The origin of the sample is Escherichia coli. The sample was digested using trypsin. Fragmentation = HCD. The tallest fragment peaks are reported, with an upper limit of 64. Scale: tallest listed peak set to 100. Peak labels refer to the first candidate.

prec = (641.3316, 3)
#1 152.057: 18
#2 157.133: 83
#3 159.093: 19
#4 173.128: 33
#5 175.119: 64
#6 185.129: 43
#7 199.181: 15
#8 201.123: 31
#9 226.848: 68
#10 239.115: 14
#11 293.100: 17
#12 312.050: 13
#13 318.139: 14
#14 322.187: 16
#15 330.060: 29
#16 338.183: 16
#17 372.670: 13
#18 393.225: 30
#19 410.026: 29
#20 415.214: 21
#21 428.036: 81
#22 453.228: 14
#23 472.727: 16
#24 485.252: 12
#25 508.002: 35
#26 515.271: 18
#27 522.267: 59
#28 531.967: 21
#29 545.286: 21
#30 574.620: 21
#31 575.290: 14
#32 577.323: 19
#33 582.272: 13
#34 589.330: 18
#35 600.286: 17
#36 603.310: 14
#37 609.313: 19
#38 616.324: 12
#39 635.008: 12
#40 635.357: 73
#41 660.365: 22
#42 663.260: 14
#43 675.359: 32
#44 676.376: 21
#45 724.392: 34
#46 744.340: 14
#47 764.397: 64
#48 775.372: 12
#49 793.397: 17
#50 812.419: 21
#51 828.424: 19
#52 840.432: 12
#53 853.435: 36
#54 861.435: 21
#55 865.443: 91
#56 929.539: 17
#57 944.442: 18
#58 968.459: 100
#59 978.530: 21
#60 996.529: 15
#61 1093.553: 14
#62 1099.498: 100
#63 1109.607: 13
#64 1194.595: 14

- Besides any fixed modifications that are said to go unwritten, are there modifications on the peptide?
  Modifications to report: none.

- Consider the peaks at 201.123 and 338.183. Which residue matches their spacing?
  That is a gap of 137.060, so it matches histidine (H) (residue mass 137.059).

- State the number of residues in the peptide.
  Length: 16 residues.

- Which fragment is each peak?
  {"175.119": "y1", "322.187": "y2", "393.225": "y3", "522.267": "y4", "635.357": "y5", "764.397": "y6", "865.443": "y7", "978.530": "y8", "1093.553": "y9", "1194.595": "y10", "861.435": "y14(2+)", "574.620": "y14(3+)", "201.123": "b2", "338.183": "b3", "485.252": "b4", "415.214": "b7(2+)", "944.442": "b8", "472.727": "b8(2+)", "582.272": "b5-H2O", "173.128": "a2"}

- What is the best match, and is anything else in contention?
  VTHFDKTDITELEAFR (near certain)